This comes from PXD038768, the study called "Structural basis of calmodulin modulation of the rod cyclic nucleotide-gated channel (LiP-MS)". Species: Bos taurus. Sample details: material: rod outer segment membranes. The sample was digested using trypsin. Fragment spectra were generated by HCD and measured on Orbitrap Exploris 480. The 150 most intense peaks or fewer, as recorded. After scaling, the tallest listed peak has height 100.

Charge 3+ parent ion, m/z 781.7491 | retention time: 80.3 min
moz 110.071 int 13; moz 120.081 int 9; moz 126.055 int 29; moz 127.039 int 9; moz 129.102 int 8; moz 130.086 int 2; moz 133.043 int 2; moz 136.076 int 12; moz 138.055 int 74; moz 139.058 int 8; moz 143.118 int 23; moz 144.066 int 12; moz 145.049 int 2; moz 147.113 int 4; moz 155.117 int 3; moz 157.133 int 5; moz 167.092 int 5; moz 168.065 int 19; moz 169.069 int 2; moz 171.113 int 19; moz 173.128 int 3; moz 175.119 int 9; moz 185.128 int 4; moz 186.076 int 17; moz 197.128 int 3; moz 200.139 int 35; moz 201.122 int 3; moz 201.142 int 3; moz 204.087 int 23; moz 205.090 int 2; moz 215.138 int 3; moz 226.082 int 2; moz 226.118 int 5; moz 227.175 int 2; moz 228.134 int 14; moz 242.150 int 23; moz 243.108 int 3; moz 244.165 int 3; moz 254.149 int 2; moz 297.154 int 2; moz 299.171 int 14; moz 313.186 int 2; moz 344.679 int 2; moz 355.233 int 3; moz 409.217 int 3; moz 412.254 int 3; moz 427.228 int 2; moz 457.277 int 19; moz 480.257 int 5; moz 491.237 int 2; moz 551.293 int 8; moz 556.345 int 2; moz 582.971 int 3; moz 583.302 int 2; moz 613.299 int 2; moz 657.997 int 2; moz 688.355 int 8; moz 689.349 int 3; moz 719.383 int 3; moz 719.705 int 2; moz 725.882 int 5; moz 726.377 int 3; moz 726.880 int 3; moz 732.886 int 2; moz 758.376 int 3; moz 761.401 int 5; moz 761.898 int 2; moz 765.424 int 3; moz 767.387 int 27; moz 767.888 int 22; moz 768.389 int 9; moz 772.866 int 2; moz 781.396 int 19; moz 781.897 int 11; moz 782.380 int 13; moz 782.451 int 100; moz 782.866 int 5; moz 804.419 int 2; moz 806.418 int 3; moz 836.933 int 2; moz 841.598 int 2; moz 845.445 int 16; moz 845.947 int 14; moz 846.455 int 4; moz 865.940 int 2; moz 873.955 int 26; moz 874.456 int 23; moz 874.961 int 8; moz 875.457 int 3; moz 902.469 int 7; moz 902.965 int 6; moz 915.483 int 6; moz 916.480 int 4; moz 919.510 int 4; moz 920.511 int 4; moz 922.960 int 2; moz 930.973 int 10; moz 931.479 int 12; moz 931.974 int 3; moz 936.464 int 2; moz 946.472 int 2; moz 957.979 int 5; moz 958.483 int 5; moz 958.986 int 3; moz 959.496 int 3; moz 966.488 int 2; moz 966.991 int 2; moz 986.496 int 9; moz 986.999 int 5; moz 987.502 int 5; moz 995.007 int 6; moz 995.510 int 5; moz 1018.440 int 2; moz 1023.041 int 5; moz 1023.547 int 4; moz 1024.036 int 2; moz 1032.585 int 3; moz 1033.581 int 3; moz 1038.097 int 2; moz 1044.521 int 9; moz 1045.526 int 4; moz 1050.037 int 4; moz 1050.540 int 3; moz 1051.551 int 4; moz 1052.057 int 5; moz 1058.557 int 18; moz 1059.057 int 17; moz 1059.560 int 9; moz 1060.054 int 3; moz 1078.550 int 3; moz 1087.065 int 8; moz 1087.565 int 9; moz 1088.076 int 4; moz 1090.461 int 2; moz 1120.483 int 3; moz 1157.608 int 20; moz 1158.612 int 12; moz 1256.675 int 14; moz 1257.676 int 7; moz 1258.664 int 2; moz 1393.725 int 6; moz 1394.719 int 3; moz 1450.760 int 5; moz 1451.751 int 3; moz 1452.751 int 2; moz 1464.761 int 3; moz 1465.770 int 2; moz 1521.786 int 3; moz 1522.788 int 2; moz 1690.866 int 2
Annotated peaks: y1+ = 175.119; y3+ = 409.217; y4+ = 480.257; y5+ = 551.293; y6+ = 688.355; y6++ = 344.679; y8+ = 915.483; y9+ = 1044.521; y10+ = 1157.608; y11+ = 1256.675; y12+ = 1450.760; y12++ = 725.882; y13+ = 1521.786; y13++ = 761.401; y15++ = 873.955; y16++ = 930.973; y17++ = 995.007; y18++ = 1051.551; y19++ = 1087.065; b2+ = 171.113; b3+ = 242.150; b4+ = 355.233; y17-NH3++ = 986.496; y19-NH3++ = 1078.550; a2+ = 143.118; int(PQA) = 297.154; int(ALQ) = 313.186; int(VALQ) = 412.254; int(ALQN) = 427.228; int(PQAH[Carbamidomethyl]) = 491.237; immonium H = 110.071; immonium Y = 136.076; y13++ isotope = 761.898; y15++ isotope = 874.456; y15++ 2nd isotope = 874.961; y15++ 3rd isotope = 875.457; y8+ isotope = 916.480; y16++ isotope = 931.479; y16++ 2nd isotope = 931.974; y17-NH3++ isotope = 986.999; y17-NH3++ 2nd isotope = 987.502; y17++ isotope = 995.510; y9+ isotope = 1045.526; y18++ isotope = 1052.057; y19++ isotope = 1087.565; y10+ isotope = 1158.612; y11+ isotope = 1257.676; y12+ isotope = 1451.751; y12+ 2nd isotope = 1452.751; y13+ isotope = 1522.788
Sequences that fit: {"AVALQNPQAH[Carbamidomethyl]VIENLHAAAYR": "75%"}